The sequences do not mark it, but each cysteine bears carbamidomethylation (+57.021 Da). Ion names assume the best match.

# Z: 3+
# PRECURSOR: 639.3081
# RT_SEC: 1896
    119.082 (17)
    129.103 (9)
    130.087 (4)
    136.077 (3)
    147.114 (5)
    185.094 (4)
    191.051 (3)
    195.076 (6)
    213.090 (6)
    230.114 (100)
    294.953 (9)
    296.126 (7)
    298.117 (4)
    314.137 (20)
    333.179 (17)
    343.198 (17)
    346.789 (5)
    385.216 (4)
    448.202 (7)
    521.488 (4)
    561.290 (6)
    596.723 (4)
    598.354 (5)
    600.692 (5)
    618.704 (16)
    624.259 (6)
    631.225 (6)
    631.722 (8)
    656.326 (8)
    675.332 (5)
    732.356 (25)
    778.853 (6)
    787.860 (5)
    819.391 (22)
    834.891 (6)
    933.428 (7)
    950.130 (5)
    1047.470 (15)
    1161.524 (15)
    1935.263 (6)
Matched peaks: y1 at 147.114, y3 at 333.179, y4 at 448.202, y5 at 561.290, y6 at 675.332, y7 at 732.356, y8 at 819.391, y9 at 933.428, y11 at 1047.470, y12 at 1161.524, b2 at 230.114, b3 at 343.198, b6 at 656.326, y1-H2O at 129.103, y1-NH3 at 130.087, y16-NH3 2+ at 778.853, y17-H2O 2+ at 834.891, b2-NH3 at 213.090, internal PDT-H2O at 296.126, internal PDT at 314.137
Peptide matches:
1) TQIPDTVNGGNSGNLDGEK: 0.99
Calculated mass: 1914.8919 Da; Share of listed intensity explained: 71%; Source protein: Ras-related protein Rab-27B (RAB27B, O00194); Protein's organism: Homo sapiens

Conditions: The sample material stems from Homo sapiens. The protease here was trypsin. MS2 fragmentation method: HCD.